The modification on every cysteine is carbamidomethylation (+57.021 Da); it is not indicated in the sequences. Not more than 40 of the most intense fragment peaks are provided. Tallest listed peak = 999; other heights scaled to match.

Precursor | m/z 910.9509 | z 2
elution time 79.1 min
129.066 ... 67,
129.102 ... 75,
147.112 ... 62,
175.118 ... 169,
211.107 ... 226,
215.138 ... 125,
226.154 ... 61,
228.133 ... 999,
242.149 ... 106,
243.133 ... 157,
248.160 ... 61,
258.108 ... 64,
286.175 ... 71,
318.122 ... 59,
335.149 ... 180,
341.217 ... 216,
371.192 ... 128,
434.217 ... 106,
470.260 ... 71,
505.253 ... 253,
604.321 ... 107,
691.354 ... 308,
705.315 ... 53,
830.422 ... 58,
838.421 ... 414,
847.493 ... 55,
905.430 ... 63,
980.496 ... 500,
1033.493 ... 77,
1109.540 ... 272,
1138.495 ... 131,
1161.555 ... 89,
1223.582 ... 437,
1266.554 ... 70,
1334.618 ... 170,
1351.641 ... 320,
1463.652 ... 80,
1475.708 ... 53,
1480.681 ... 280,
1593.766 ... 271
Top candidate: VQLEQNEAAFSVAVCR
How sure: 0.99
PTMs: only the fixed ones
Calculated monoisotopic mass: 1819.8887 Da
Precursor mass error: -0.8 ppm
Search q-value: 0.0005
Observed mass: 1819.887 Da
Cleavage: one end was not made by the enzyme
Residues the ladder does not order: V1-Q2
Interpreted peaks:
129.066 ... 67 "n/a",
129.102 ... 75 "n/a",
147.112 ... 62 "n/a",
175.118 ... 169 "y1",
211.107 ... 226 "b2-NH3",
215.138 ... 125 "internal LE-CO",
226.154 ... 61 "n/a",
228.133 ... 999 "b2",
242.149 ... 106 "internal QL",
243.133 ... 157 "internal LE",
248.160 ... 61 "n/a",
258.108 ... 64 "internal EQ",
286.175 ... 71 "n/a",
318.122 ... 59 "y2-NH3",
335.149 ... 180 "y2",
341.217 ... 216 "b3",
371.192 ... 128 "internal QLE",
434.217 ... 106 "y3",
470.260 ... 71 "b4",
505.253 ... 253 "y4",
604.321 ... 107 "y5",
691.354 ... 308 "y6",
705.315 ... 53 "n/a",
830.422 ... 58 "n/a",
838.421 ... 414 "y7",
847.493 ... 55 "n/a",
905.430 ... 63 "n/a",
980.496 ... 500 "y9",
1033.493 ... 77 "n/a",
1109.540 ... 272 "y10",
1138.495 ... 131 "n/a",
1161.555 ... 89 "n/a",
1223.582 ... 437 "y11",
1266.554 ... 70 "n/a",
1334.618 ... 170 "y12-NH3",
1351.641 ... 320 "y12",
1463.652 ... 80 "y13-NH3",
1475.708 ... 53 "n/a",
1480.681 ... 280 "y13",
1593.766 ... 271 "y14"

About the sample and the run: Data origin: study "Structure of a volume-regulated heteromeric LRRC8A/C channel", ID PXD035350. The study's record names Homo sapiens and Mus musculus. Digestion protease: trypsin. The instrument in this experiment was Orbitrap Exploris 480.